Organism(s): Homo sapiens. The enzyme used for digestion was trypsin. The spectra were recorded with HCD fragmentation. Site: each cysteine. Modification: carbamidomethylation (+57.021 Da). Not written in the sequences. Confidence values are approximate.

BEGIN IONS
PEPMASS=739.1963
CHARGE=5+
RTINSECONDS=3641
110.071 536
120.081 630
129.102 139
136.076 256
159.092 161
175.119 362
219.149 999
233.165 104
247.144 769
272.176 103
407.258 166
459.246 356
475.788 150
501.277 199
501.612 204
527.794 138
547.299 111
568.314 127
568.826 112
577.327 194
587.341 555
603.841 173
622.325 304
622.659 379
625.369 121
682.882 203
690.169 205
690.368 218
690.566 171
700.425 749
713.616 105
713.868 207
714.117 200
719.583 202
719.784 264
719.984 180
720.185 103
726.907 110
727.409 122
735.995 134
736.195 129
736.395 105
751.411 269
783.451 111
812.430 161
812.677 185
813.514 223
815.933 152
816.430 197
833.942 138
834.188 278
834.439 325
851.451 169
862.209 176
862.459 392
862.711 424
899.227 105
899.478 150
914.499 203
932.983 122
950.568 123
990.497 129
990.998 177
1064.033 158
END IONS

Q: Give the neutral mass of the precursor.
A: 3690.945 Da, from (m/z − 1.00728) × 5.

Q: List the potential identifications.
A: VFLSHADRKVWLLFDYAEHDLWHIIKFHR
Match probability: 0.99

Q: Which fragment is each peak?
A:
110.071 → immonium H
120.081 → immonium F
136.076 → immonium Y
159.092 → immonium W
175.119 → y1
219.149 → a2
247.144 → b2
407.258 → y6^2
459.246 → y3
475.788 → y7^2
501.277 → y11^3
501.612 → y11^3 M+1
527.794 → b9^2
568.826 → y8^2
577.327 → b10^2
587.341 → y4
622.325 → y14^3
622.659 → y14^3 M+1
625.369 → y9^2
682.882 → y10^2
700.425 → y5
726.907 → b12^2
727.409 → b12^2 M+1
751.411 → y11^2
783.451 → b13^2
813.514 → y6
815.933 → y12^2
816.430 → y12^2 M+1
851.451 → y13^2
914.499 → b15^2
932.983 → y14^2
950.568 → y7
990.497 → y15^2
990.998 → y15^2 M+1
1064.033 → y16^2